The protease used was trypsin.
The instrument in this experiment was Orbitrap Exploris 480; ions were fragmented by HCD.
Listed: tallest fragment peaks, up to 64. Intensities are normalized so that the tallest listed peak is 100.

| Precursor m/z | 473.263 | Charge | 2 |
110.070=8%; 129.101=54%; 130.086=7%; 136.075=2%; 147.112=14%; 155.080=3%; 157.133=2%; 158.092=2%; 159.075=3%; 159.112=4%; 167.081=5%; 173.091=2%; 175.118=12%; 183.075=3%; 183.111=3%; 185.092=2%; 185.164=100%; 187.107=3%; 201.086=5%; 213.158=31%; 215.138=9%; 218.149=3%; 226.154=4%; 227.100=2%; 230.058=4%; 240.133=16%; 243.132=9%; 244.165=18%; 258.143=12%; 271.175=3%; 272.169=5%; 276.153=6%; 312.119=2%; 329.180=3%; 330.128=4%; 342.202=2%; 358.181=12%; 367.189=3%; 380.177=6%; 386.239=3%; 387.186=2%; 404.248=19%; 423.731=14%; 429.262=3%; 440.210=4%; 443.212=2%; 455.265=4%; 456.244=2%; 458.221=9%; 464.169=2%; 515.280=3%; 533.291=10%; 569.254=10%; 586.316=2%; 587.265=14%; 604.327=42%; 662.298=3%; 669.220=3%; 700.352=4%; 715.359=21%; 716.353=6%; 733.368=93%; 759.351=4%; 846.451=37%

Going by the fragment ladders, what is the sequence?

Taking the precursor at m/z 473.263 with its charge of 2+, we get a neutral mass of 944.511 Da.

The y series goes from the C-terminus, and its starting value is water plus a proton (19.018):
y1 147.112: +128.094 = K
y2 276.153: +129.041 = E
y3 404.248: +128.095 = K
y4 533.291: +129.043 = E
y5 604.327: +71.036 = A
y6 733.368: +129.041 = E
y7 846.451: +113.083 = L/I
Spacing between the final y ion and MH+: 99.07 = V

The b ladder begins at 1.007 (a proton) and is read from the N-terminus:
b2 213.158: +212.151 = a mass that would fit L/I + V
b3 342.202: +129.044 = E

matched_peptide = VLEAEKEK; calculated_mass = 944.518 Da. The steps do not tell L from I, so the letters chosen there are not shown by the ladders.

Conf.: 0.99
Peak annotations: 129.101 -> y1-H2O | 130.086 -> y1-NH3 | 147.112 -> y1 | 173.091 -> internal-EA-CO | 183.075 -> internal-EA-H2O | 185.164 -> a2 | 201.086 -> internal-EA | 213.158 -> b2 | 215.138 -> internal-LE-CO | 243.132 -> internal-LE | 258.143 -> y2-H2O | 276.153 -> y2 | 312.119 -> internal-EAE-H2O | 329.180 -> internal-AEK | 330.128 -> internal-EAE | 342.202 -> b3 | 358.181 -> y6-H2O++ | 367.189 -> y6++ | 386.239 -> y3-H2O | 387.186 -> internal-EKE | 404.248 -> y3 | 423.731 -> y7++ | 443.212 -> internal-LEAE | 458.221 -> internal-EAEK | 515.280 -> y4-H2O | 533.291 -> y4 | 586.316 -> y5-H2O | 604.327 -> y5 | 715.359 -> y6-H2O | 733.368 -> y6 | 846.451 -> y7